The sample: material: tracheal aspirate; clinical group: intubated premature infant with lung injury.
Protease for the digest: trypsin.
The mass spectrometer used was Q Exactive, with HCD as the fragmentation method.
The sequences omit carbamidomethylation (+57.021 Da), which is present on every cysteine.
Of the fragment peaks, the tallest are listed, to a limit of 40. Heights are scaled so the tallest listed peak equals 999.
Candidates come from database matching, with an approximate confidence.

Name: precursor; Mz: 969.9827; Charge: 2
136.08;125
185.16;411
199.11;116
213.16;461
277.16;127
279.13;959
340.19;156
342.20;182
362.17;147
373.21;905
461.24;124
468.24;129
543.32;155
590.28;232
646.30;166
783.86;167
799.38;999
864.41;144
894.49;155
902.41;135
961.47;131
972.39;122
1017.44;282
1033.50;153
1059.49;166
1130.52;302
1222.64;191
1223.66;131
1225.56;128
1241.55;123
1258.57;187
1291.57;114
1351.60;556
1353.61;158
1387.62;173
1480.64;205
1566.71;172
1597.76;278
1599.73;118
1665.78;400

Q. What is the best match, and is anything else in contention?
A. IVEPLEQLDDEDGLPEK
ID confidence: 0.99

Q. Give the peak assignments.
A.
373.21,y3
543.32,y5
902.41,y8
1017.44,y9
1130.52,y10
1258.57,y11
1387.62,y12
1597.76,y14
799.38,y14^2
213.16,b2
342.20,b3
1241.55,y11-NH3
185.16,a2
961.47,precursor-NH3^2
340.19,internal EPL
468.24,internal PLEQ

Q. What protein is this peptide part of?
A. Splicing factor, proline- and glutamine-rich (SFPQ, P23246), residues 446 to 462.

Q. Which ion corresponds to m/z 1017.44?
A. mz=1017.44; ion=y9; description=the last 9 residues (DDEDGLPEK), charge 1+

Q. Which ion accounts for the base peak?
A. m/z 799.38 represents y14^2, namely the last 14 residues (PLEQLDDEDGLPEK), charge 2+.